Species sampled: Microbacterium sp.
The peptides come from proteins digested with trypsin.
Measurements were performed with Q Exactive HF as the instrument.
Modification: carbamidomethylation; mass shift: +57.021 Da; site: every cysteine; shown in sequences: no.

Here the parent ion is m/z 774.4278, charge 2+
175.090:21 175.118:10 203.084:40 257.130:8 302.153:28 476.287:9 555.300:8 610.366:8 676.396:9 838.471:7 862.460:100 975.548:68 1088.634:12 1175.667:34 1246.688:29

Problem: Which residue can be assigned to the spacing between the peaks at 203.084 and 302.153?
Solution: The gap equals 99.069 and corresponds to valine (V), which has a residue mass of 99.068.

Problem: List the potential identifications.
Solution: AMVASLLGETVSTLR
Match probability: 99%

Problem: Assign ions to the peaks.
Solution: 175.090 a2, 175.118 y1, 203.084 b2, 302.153 b3, 476.287 y4, 555.300 b6-H2O, 676.396 y6, 862.460 y8, 975.548 y9, 1088.634 y10, 1175.667 y11, 1246.688 y12

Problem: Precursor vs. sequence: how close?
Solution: Error +1.4 ppm vs. calculated m/z 774.4267.

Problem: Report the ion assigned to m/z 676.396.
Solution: That peak, m/z 676.396, is y6: the last 6 residues (TVSTLR), charge 1+.